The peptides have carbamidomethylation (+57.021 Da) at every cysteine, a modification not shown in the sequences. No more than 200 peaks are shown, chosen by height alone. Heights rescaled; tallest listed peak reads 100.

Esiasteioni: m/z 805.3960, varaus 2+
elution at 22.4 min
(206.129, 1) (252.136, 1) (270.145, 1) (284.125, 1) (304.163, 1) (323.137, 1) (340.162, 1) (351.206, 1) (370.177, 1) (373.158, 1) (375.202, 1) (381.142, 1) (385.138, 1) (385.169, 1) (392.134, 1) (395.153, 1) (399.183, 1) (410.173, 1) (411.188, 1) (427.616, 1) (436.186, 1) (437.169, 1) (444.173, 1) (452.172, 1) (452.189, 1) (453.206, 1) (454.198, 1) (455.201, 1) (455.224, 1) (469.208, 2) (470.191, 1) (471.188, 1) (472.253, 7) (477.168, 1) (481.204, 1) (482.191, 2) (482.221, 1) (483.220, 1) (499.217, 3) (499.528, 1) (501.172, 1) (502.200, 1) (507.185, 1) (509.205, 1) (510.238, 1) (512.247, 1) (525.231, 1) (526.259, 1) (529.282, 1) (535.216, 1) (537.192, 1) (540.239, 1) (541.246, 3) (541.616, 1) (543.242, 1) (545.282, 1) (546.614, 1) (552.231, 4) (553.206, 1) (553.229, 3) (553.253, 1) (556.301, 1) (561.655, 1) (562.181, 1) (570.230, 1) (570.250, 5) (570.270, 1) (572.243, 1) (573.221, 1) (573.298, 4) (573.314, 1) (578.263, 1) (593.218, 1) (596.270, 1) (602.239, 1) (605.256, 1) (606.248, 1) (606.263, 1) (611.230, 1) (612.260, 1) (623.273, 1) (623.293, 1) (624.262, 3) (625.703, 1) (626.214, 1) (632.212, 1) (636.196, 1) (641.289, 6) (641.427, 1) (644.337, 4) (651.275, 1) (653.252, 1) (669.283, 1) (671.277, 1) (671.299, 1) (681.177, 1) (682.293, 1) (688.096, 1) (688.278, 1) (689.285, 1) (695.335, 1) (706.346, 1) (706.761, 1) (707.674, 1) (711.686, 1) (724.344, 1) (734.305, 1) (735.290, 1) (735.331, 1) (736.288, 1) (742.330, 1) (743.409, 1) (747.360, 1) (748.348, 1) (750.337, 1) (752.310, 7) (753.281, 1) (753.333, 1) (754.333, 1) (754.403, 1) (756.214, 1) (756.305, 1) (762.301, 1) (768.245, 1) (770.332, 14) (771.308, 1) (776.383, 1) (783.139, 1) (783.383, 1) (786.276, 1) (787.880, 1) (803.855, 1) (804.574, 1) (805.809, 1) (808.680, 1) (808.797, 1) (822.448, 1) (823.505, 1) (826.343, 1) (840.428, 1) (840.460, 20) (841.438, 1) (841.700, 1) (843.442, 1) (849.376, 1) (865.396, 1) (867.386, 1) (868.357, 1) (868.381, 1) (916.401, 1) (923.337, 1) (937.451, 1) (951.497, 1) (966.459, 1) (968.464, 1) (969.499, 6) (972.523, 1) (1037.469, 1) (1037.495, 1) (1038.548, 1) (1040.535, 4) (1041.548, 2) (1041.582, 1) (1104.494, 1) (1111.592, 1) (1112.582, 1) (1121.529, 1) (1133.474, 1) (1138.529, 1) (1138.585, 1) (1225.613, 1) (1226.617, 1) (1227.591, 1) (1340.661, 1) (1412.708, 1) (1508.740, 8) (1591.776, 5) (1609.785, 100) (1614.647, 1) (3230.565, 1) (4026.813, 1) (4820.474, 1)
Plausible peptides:
1) TPADNAAEPVATPAER, probability 99%
Modified residues: none; Chemical formula: C67H108N20O26; Matched intensity: 77%; Bonds covered: 14 of 15; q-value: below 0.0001; Protein match: Arginine biosynthesis bifunctional protein ArgJ (argJ, A0A0H3CE38); Residues: 7-22; Order taken from the database: E15-R16
Peaks accounted for: 1609.785 (p), 840.460 (y8), 770.332 (b8), 1508.740 (y15), 752.310 (b8-18), 472.253 (y4), 641.289 (b7), 969.499 (y9), 570.250 (b6), 1040.535 (y10), 552.231 (b6-18), 644.337 (y6), 573.298 (y5), 624.262 (b7-17), 499.217 (b5), 469.208 (internal-PADNA), 482.191 (b5-17), 455.224 (y4-17), 966.459 (b10), 1138.529 (b12), 385.169 (b4), 1340.661 (y13), 951.497 (y9-18), 270.145 (b3), 1111.592 (y11), 1226.617 (y12+i), 623.273 (b7-18), 706.346 (y14^2), 867.386 (b9), 1225.613 (y12), 822.448 (y8-18), 1037.495 (b11), 868.381 (b9+i), 284.125 (internal-PAD), 481.204 (b5-18), 540.239 (internal-PADNAA), 252.136 (b3-18), 743.409 (y7), 849.376 (b9-18), 1121.529 (b12-17), 375.202 (y3), 556.301 (y11^2), 304.163 (y2)

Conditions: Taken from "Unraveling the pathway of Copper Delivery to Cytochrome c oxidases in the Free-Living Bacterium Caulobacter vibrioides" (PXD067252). Sample organism: Caulobacter vibrioides NA1000. Proteins were proteolysed with trypsin. Source instrument: timsTOF Pro.